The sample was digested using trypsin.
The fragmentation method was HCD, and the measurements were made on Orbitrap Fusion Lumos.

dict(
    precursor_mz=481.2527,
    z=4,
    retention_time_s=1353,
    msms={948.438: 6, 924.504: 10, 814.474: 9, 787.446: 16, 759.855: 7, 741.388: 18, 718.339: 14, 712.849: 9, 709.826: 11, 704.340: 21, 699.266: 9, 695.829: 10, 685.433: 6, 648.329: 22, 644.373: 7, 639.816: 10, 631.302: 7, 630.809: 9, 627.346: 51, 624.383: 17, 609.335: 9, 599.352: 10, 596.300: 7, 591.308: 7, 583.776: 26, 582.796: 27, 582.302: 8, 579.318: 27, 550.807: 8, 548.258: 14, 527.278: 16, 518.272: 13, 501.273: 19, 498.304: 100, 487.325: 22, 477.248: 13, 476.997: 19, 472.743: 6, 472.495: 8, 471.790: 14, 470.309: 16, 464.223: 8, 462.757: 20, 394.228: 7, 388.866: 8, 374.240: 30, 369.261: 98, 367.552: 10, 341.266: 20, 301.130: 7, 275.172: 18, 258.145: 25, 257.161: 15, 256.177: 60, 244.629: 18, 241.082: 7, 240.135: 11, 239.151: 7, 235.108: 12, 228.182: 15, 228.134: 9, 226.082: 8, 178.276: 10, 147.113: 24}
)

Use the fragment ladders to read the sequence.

A precursor at m/z 481.2527 with charge 4+ means a neutral mass of 1920.982 Da.

y fragments, read from the C-terminus, starting with one water and one proton (19.018):
y1 147.113: +128.095 = K
y2 275.172: +128.059 = Q
y3 374.240: +99.068 = V
y4 487.325: +113.085 = L/I
y5 624.383: +137.058 = H
y6 787.446: +163.063 = Y
y7 924.504: +137.058 = H
Step from the last y ion to MH+: 997.48 = a gap, not read here

b series, read from the N-terminus, starting from a proton (1.007):
b2 256.177: +255.170 = possibly R + V (order not shown)
b3 369.261: +113.084 = L/I
b4 498.304: +129.043 = E
b5 627.346: +129.042 = E
b6 741.388: +114.042 = N

Given the precursor mass, the b ion at 741.388 and the y ion at 924.504 break bonds that are 257.10 apart: possibly A + W, or E + Q (order not shown)

Partial sequence: {255.170}LEEN{257.10}HYHLVQK. Leu and Ile weigh the same, so both are written L.

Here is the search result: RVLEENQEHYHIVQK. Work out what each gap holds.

Gap 255.170 -> RV (255.170)
Gap 257.10 -> QE (257.101)
Total: 1920.981 Da calculated, 1920.982 Da from the precursor.

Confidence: 99%
Assignments:
y1: 147.113
y2: 275.172
y3: 374.240
y4: 487.325
y5: 624.383
y6: 787.446
y6²⁺: 394.228
y7: 924.504
y7²⁺: 462.757
y8²⁺: 527.278
y9²⁺: 591.308
y10²⁺: 648.329
y11²⁺: 712.849
b2: 256.177
b3: 369.261
b4: 498.304
b5: 627.346
b6: 741.388
b11²⁺: 718.339
y2-H2O: 257.161
y2-NH3: 258.145
y8-H2O²⁺: 518.272
y9-H2O²⁺: 582.302
y9-NH3²⁺: 582.796
y10-NH3²⁺: 639.816
y11-NH3²⁺: 704.340
b2-NH3: 239.151
b5-H2O: 609.335
b11-NH3²⁺: 709.826
a2: 228.182
a3: 341.266
a4: 470.309
a5: 599.352
parent-NH3⁴⁺: 476.997
VQ internal: 228.134
HY internal: 301.130
parent-NH3⁴⁺ 13C: 477.248